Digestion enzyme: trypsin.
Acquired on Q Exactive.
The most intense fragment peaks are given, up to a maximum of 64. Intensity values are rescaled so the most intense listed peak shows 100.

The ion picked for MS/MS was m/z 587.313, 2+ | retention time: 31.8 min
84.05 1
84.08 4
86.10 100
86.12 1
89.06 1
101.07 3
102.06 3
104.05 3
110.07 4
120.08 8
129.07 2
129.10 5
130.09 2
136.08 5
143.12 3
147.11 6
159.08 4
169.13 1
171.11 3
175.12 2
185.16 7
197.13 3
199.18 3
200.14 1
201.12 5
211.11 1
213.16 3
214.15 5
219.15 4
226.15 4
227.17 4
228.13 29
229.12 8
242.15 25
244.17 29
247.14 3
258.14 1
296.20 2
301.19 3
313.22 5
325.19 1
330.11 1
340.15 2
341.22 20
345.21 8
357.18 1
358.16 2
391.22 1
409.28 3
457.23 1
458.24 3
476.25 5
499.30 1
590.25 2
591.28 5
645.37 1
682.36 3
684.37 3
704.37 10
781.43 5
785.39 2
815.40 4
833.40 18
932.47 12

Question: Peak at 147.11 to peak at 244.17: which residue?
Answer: The gap is 97.06, which matches proline (P), residue mass 97.05.

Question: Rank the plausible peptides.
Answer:
  AGIVELDMTPK: 99%

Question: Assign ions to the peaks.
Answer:
* 86.10 = imm L/I
* 244.17 = y2
* 242.15 = b3
* 341.22 = b4
* 833.40 = y7
* 932.47 = y8
* 704.37 = y6
* 345.21 = y3
* 229.12 = internal-VE
* 185.16 = internal-IV-CO
* 147.11 = y1
* 313.22 = a4
* 591.28 = y5
* 129.10 = y1-H2O
* 476.25 = y4
* 201.12 = internal-VE-CO
* 214.15 = a3
* 84.08 = imm K-NH3
* 815.40 = y7-H2O
* 226.15 = y2-H2O
* 143.12 = internal-GI-CO
* 102.06 = imm E
* 104.05 = imm M
* 213.16 = internal-IV
* 458.24 = y4-H2O
* 171.11 = internal-GI
* 101.07 = a2
* 358.16 = internal-ELD
* 130.09 = y1-NH3
* 340.15 = internal-ELD-H2O
* 129.07 = b2
* 84.05 = imm E-H2O
* 211.11 = internal-VE-H2O
* 457.23 = internal-VELD

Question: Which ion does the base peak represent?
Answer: m/z 86.10 corresponds to imm L/I, i.e. the immonium ion of leucine or isoleucine.

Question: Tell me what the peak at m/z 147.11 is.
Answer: m/z 147.11 = y1; the last residue (K), charge 1+.

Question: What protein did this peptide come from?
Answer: UvrABC system protein B (uvrB, Q8ZQQ4, Salmonella typhimurium), residues 620 to 630; it is shared, with other genes numbering 3.